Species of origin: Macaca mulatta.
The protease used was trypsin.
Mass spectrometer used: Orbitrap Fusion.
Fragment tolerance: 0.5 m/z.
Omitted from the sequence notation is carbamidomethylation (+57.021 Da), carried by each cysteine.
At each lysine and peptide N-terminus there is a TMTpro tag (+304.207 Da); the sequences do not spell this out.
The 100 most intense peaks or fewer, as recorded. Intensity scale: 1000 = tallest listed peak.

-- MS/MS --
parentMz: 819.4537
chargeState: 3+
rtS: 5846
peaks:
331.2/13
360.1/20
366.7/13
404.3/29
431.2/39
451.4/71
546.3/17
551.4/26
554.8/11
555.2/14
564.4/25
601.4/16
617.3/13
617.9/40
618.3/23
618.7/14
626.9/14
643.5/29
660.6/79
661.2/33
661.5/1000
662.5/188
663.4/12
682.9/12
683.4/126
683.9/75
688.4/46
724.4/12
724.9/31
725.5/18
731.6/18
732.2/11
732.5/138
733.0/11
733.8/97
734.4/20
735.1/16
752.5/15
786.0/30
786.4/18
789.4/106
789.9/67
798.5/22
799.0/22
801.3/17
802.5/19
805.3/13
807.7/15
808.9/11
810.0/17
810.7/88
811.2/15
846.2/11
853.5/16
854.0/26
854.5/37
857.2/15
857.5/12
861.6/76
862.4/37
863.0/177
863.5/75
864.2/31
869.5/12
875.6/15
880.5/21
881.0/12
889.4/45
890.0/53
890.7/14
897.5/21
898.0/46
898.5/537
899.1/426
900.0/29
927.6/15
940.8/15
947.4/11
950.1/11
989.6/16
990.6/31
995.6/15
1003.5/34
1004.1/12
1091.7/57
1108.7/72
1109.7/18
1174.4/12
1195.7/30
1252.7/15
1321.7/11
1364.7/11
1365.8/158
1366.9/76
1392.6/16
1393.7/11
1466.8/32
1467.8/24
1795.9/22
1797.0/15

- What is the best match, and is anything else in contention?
  * VFSNGADLSGITEEAPLK - 99%

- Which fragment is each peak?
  [(404.3, "b1"), (451.4, "y1"), (551.4, "b2"), (564.4, "y2"), (617.9, "b10-H2O++"), (643.5, "y3-H2O"), (661.5, "y3"), (662.5, "y3 isotope"), (683.4, "b11++"), (724.9, "b12-H2O++"), (732.5, "y4"), (733.8, "b12++"), (798.5, "b13++"), (854.0, "b14-H2O++"), (861.6, "y5"), (862.4, "y5 isotope"), (863.0, "b14++"), (863.5, "b6-NH3"), (880.5, "b6"), (889.4, "b15-H2O++"), (898.5, "b15++"), (990.6, "y6"), (1003.5, "b17++"), (1091.7, "y7"), (1108.7, "b8"), (1109.7, "b8 isotope"), (1195.7, "b9"), (1365.8, "b11"), (1366.9, "b11 isotope"), (1466.8, "b12"), (1467.8, "b12 isotope"), (1795.9, "b15"), (1797.0, "b15 isotope")]

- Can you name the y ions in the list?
  y1, y2, y3, y4, y5, y6 and y7.

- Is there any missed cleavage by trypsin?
  It has none.

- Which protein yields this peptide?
  Alpha-1-antitrypsin (SERPINA1, F6U0C8), residues 375 to 392; it is shared, with other genes numbering 1.